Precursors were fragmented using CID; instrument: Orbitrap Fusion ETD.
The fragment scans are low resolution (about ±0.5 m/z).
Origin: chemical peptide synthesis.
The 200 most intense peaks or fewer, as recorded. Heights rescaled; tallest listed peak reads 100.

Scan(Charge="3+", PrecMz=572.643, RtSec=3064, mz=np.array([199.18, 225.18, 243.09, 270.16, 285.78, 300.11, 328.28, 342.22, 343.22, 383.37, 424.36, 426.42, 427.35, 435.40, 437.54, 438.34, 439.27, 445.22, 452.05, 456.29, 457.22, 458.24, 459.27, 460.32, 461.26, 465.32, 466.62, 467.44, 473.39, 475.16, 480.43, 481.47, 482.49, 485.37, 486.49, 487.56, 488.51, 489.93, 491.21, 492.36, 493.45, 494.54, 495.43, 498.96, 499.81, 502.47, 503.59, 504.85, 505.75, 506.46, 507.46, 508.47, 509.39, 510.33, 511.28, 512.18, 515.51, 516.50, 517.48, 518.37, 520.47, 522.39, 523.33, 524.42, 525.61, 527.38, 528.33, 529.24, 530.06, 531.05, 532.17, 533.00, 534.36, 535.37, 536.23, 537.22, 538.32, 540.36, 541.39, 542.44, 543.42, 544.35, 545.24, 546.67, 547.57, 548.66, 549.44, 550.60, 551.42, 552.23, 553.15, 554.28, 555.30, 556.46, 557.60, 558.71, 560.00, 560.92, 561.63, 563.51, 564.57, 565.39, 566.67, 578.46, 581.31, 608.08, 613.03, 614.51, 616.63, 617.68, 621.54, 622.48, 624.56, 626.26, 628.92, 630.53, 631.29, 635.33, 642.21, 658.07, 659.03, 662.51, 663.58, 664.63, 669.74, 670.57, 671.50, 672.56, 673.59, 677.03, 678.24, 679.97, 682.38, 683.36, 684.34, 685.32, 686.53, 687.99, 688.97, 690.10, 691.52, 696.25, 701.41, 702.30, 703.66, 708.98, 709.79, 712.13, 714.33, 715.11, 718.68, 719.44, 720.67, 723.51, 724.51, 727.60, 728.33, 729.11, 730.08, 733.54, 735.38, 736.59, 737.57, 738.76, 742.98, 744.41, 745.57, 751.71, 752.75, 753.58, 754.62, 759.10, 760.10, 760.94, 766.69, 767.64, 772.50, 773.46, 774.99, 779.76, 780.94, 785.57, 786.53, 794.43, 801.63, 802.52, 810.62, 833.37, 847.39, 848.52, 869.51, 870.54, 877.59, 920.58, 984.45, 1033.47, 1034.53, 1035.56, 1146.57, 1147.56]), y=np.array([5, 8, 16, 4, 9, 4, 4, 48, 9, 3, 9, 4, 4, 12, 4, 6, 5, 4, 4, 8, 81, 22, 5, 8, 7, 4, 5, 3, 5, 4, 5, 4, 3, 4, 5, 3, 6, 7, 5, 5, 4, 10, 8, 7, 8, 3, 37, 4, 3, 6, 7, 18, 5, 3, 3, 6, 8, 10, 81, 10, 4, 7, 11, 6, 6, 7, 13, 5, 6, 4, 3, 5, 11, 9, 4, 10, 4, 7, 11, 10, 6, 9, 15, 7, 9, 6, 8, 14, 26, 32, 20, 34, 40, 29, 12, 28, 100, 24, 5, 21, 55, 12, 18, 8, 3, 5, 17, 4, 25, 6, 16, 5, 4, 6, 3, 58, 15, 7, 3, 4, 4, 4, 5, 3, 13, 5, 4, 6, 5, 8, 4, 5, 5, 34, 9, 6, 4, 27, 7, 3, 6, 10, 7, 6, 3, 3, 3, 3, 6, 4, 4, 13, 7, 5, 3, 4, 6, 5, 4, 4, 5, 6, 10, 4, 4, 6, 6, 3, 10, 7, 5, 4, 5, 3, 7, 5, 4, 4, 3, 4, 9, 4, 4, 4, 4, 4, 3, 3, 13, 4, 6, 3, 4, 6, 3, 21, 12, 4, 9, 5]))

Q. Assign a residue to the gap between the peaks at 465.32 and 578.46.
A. Observed 113.14, residue mass 113.08, matched to leucine or isoleucine (L/I).

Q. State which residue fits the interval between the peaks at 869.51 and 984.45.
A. gap=114.94; residue=aspartate (D); residue mass=115.03

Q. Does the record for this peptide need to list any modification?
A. Negative.

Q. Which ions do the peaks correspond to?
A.
y2 +SH	243.09
y3 +V	342.22
y4 +D	457.22
y5++ +L	285.78
y6 +L	683.36
y7 +W	869.51
y7++	435.40
y8 +D	984.45
y9++ +P	541.39
b4	465.32
b5 +L	578.46
b8 +GPD	847.39
b8++	424.36
b9 +W	1033.47
b9++	517.48
b10 +L	1146.57
b11++ +L	630.53
b12++ +D	687.99
b13++ +V	737.57
b14++ +S	780.94
y5-H2O	552.23
b9-H2O++	508.47
b11-H2O++	621.54
prec-H2O+++	566.67
y4 isotope	458.24
y6 isotope	684.34
b8 isotope	848.52
y7 isotope	870.54
b9 isotope	1034.53
b10 isotope	1147.56

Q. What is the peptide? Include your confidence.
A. LTHLLGPDWLLDVSH
Confidence in the match: high, 99%
Alternative assignments: none found

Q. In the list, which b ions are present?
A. b4, b5, b8, b9, b10, b11, b12, b13 and b14.